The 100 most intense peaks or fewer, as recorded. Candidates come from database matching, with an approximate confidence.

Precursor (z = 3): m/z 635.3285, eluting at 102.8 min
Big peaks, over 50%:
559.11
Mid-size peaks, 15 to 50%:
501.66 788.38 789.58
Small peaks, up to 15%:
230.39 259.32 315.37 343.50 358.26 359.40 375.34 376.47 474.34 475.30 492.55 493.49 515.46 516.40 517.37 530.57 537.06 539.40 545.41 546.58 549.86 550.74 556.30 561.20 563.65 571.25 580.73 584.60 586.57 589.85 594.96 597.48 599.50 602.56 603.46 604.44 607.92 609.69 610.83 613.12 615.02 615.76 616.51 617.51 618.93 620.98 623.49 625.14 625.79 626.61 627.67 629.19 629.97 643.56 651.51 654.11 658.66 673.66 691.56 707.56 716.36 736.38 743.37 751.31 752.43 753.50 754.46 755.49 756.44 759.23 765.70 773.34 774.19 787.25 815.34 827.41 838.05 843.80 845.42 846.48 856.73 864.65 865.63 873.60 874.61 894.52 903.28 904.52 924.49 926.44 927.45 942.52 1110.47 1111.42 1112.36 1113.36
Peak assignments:
- 559.11: y9++
- 788.38: b4+
- 501.66: y8++
- 789.58: b4+ M+1
- 716.36: y6+
- 765.70: b10++
- 903.28: b5+
- 474.34: y4+
- 865.63: b12++
- 530.57: b6++
- 845.42: y7+
- 603.46: y5+
- 594.96: b7++
- 475.30: y4+ M+1
- 846.48: y7+ M+1
- 604.44: y5+ M+1
Matches: {"(+229.16)-EWQDDRELEVVTR": "99%"}
Molecular formula: C79[13C]4H131N22[15N]O28
Calculated monoisotopic mass: 1902.9638 Da
Mass error: -0.1 ppm
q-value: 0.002
From protein: Urokinase plasminogen activator surface receptor (Plaur, P35456)
Protein positions: 54-66
Protein's organism: Mus musculus
Observed mass: 1902.964 Da

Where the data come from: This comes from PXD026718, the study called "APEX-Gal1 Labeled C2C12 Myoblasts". The sample originates from Mus musculus. Sample details: strain: C2C12; material: myoblast cells; treatment: APEX-galectin-1 proximity labeling; extract: streptavidin enrichment of biotinylated proteins. Protein cleavage by trypsin. Acquired on Orbitrap Fusion with CID. MS2 resolution: low (0.5 m/z tolerance).